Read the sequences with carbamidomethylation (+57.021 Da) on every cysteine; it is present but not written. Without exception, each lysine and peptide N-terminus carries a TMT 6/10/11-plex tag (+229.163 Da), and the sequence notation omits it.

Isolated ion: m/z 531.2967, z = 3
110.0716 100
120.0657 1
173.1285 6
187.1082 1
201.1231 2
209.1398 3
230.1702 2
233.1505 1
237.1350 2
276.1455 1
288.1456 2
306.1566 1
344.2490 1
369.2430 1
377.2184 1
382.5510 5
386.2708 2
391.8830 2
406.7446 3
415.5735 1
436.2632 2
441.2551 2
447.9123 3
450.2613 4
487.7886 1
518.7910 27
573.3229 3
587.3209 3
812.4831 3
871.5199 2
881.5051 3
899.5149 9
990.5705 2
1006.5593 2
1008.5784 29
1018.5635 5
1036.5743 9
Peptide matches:
1) RPTVESHHVSIT | 99%
Modifications: only the fixed ones; Elemental formula: C66[13C]4H115N20[15N]O21; Calculated mass: 1590.8681 Da; Bond coverage: 7 of 11; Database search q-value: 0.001; Source protein: Calcium/calmodulin-dependent protein kinase kinase 2 (CAMKK2, Q96RR4); Position in protein: 143-154; Species: Homo sapiens; Precursor neutral mass: 1590.868 Da
Interpreted peaks: {"110.0716": "immonium H", "120.0657": "y1", "173.1285": "internal-TV-CO", "187.1082": "internal-VS", "201.1231": "internal-TV", "209.1398": "internal-HV-CO", "230.1702": "whole tag", "233.1505": "y2", "237.1350": "internal-HV", "386.2708": "b1", "406.7446": "b5(2+)", "441.2551": "b6-H2O(2+)", "450.2613": "b6(2+)", "518.7910": "b7(2+)", "587.3209": "b8(2+)", "812.4831": "b5", "871.5199": "a6", "881.5051": "b6-H2O", "899.5149": "b6", "1008.5784": "a7", "1018.5635": "b7-H2O", "1036.5743": "b7"}

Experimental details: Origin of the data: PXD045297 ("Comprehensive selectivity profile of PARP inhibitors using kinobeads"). Species: Homo sapiens. Experimental condition: material: lysate mix of HEK293, K-562, HepG2 cells and placenta; method: kinobeads pull-down, TMT labelled. Digested with trypsin.